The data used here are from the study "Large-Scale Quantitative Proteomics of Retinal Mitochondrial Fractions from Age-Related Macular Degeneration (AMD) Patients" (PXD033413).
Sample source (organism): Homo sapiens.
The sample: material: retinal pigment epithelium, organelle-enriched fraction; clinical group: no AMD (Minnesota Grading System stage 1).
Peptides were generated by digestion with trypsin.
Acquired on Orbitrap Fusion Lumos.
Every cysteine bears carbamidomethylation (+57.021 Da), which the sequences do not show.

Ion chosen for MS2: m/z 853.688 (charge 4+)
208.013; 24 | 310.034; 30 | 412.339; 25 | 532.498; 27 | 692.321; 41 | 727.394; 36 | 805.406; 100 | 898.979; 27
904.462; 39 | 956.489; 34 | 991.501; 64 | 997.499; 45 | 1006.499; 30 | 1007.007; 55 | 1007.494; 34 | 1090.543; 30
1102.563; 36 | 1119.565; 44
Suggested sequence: VPAHISLLHVEQEVAGDDTPALQSVLESDSVR
Estimated probability: 0.90
Matched intensity: 67% | Backbone bonds with an ion: 8 of 31 | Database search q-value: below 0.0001 | Protein: ATP-binding cassette sub-family F member 3 (ABCF3, Q9NUQ8) | Residues: 230-261 | Protein's organism: Homo sapiens | Precursor neutral mass: 3410.723 Da | Order not fixed by the main ion series: V1-E13, V14-T19, P20-A21, E27-R32
Fragment matches: 692.32 (y6), 727.39 (b13^2), 805.41 (y7), 904.46 (y8), 991.50 (y9), 997.50 (b19-H2O^2), 1006.50 (b19^2), 1007.01 (b19^2+i), 1090.54 (b21^2), 1119.57 (y10)